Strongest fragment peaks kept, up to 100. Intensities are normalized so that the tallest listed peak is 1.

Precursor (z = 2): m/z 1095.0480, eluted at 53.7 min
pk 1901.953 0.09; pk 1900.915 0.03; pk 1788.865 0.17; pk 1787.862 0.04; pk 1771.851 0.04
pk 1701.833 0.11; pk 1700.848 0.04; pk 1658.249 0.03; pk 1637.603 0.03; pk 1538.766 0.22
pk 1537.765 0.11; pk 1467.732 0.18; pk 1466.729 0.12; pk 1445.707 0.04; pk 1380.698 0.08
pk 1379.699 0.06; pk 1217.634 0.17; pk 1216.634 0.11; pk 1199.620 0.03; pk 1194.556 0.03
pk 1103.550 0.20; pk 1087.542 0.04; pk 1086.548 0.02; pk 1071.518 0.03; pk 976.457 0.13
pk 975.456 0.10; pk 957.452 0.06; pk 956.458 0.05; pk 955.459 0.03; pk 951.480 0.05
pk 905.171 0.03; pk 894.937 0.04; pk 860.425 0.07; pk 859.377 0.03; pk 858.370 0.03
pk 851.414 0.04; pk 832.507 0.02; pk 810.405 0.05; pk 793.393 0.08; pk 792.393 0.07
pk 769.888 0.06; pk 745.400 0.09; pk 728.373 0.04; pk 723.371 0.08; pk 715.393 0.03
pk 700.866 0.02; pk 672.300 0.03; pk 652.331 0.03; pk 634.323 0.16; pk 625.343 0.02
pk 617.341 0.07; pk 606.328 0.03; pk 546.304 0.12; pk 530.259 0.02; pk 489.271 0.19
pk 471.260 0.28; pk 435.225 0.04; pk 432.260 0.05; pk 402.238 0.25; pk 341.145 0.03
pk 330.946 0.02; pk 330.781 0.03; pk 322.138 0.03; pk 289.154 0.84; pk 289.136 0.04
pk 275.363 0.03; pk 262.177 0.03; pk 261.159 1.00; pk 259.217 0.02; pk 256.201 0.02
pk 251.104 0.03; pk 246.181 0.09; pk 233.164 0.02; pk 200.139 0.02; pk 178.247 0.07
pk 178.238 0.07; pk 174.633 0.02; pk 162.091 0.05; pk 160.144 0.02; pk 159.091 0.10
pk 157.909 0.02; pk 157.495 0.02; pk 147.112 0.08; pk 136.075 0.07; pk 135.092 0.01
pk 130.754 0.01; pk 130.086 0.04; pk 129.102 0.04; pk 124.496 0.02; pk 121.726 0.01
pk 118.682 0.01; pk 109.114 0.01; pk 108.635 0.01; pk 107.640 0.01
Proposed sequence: [Delta:H(2)C(2)]-YVLSYASYIKDDQAGGWVK (confidence 0.90)
Precursor error: -1.2 ppm | Bond coverage: 16 of 18 | Source protein: Lipocalin-like domain-containing protein (CUB97_06975, A0A2M8M9W2) | Residues: 85-103 | Taxon: Prevotella intermedia | Precursor neutral mass: 2188.081 Da | Order not fixed by the main ion series: Y1-V2
Ions assigned: 129.102 y1-H2O; 130.086 y1-NH3; 136.075 Y immonium; 147.112 y1; 159.091 W immonium; 162.091 a1; 246.181 y2; 251.104 int. SY; 261.159 a2; 289.154 b2; 322.138 int. SYA; 402.238 b3; 432.260 y3; 435.225 int. LSYA; 471.260 b4-H2O; 489.271 b4; 546.304 y5; 617.341 y6; 634.323 b5-H2O; 652.331 b5; 723.371 b6; 728.373 y7-NH3; 745.400 y7; 792.393 b7-H2O; 810.405 b7; 860.425 y8; 955.459 b8-H2O; 957.452 y9-H2O; 975.456 y9; 1086.548 b9; 1103.550 y10; 1216.634 y11; 1217.634 y11 isotope; 1379.699 y12; 1380.698 y12 isotope; 1466.729 y13; 1467.732 y13 isotope; 1537.765 y14; 1787.862 y16

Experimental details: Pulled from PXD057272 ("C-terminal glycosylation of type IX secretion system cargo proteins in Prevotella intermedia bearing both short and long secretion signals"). The biological source of the sample is Prevotella intermedia ATCC 25611 = DSM 20706. Conditions of this sample: strain: ATCC 25611; medium: brain-heart infusion and tryptic soy broth with hemin, vitamin K and cysteine; time: 24 h growth. Digestion protease: trypsin. The instrument was Orbitrap Fusion Lumos, and the fragmentation method was HCD.